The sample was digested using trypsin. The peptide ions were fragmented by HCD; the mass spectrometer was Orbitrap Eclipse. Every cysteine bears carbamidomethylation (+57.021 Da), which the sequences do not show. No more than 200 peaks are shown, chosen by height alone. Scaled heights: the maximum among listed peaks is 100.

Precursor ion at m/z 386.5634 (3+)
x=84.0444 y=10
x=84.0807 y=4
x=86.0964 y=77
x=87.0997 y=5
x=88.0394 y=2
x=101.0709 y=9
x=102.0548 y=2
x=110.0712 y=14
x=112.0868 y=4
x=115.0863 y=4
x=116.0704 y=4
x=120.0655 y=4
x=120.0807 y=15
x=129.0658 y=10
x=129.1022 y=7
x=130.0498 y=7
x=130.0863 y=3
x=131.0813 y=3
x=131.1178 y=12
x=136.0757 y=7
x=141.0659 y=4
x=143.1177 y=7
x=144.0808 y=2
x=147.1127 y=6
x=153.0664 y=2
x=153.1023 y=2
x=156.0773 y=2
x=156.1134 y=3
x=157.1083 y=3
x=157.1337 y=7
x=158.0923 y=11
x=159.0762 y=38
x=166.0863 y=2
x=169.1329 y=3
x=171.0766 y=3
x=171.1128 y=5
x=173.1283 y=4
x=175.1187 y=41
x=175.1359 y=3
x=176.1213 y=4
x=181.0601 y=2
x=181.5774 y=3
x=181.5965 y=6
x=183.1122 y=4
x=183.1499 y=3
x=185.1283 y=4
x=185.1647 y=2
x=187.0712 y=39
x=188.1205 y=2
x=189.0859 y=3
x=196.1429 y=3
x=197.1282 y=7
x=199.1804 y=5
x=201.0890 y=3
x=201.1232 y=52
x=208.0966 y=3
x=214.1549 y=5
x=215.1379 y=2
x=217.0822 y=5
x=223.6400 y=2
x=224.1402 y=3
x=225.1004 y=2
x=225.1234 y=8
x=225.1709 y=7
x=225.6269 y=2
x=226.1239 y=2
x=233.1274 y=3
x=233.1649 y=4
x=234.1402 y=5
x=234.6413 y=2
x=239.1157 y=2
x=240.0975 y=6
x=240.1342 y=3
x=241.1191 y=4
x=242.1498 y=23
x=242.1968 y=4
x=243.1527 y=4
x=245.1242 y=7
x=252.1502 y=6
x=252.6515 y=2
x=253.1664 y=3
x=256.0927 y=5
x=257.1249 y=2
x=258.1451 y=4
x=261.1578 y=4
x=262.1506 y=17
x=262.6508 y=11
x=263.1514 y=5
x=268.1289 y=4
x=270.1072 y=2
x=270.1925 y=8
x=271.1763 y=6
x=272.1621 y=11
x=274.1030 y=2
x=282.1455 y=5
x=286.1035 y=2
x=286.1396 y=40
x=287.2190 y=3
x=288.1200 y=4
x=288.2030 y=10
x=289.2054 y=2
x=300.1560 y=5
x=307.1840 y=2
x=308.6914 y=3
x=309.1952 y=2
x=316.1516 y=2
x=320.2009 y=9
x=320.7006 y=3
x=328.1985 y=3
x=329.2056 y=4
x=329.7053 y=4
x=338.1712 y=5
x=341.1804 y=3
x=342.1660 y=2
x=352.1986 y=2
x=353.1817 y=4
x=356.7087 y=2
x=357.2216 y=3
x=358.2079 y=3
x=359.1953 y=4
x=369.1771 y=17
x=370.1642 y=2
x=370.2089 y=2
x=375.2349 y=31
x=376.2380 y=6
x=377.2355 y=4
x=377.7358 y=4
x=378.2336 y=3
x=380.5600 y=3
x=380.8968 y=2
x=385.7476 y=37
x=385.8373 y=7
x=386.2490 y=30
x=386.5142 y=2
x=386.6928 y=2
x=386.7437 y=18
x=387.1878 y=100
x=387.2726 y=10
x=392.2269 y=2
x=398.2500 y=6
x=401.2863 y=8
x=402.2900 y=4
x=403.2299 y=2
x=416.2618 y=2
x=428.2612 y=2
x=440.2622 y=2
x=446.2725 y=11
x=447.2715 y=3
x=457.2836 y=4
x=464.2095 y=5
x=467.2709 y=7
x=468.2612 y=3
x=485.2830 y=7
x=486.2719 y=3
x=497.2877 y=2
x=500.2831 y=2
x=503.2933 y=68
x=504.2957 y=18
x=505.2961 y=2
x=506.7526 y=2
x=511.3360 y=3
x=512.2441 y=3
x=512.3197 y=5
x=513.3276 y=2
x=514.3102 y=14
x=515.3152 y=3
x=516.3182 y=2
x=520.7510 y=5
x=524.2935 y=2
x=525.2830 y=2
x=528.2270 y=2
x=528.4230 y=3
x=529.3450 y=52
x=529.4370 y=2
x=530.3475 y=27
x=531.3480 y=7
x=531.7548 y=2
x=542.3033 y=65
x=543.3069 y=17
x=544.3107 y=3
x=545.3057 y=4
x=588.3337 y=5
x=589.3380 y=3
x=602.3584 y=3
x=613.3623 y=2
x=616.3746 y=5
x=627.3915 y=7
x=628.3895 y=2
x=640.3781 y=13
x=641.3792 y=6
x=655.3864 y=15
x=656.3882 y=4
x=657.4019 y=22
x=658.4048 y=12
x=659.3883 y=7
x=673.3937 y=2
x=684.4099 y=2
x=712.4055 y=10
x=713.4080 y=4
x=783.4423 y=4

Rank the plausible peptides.
RIQSGLGALSR
ID confidence: firm

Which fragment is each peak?
imm L/I (86.0964), y5+ (503.2933), b5+ (542.3033), y1+ (175.1187), y3+ (375.2349), int(LGA) (242.1498), y5+ isotope (504.2957), y2+ (262.1506), b5+ isotope (543.3069), b6+ (655.3864), a5+ (514.3102), y4+ (446.2725), int(ALS) (272.1621), y1-NH3+ (158.0923), b7+ (712.4055), imm Q-NH3 (84.0444), imm Q (101.0709), b2+ (270.1925), y2-NH3+ (245.1242), a6+ (627.3915), b4+ (485.2830), b4-H2O+ (467.2709), y3+ isotope (376.2380), b3+ (398.2500), y5++ (252.1502), y6+ (616.3746), imm L/I isotope (87.0997), b4-H2O++ (234.1402), y2+ isotope (263.1514), b6+ isotope (656.3882), imm R-NH3 (112.0868), int(LGA) isotope (243.1527), b8+ (783.4423), int(SGL) (258.1451), a2+ (242.1968), y1+ isotope (176.1213), b7+ isotope (713.4080), y3-NH3+ (358.2079), precursor-H2O+++ (380.5600), int(SGL-H2O) (240.1342), y1-H2O+ (157.1083), b2-NH3+ (253.1664), y6++ (308.6914), b6++ (328.1985), y4+ isotope (447.2715), y3-H2O+ (357.2216), a5+ isotope (515.3152), b5+ 2nd isotope (544.3107), b7++ (356.7087), b5-H2O+ (524.2935), a6+ isotope (628.3895), y5+ 2nd isotope (505.2961), a7+ (684.4099), precursor-H2O+++ isotope (380.8968), b8++ (392.2269), y3++ (188.1205), b5-NH3+ (525.2830), y7+ (673.3937), y4++ (223.6400), y4-H2O+ (428.2612), b4-H2O++ isotope (234.6413), y5++ isotope (252.6515), y6++ isotope (309.1952)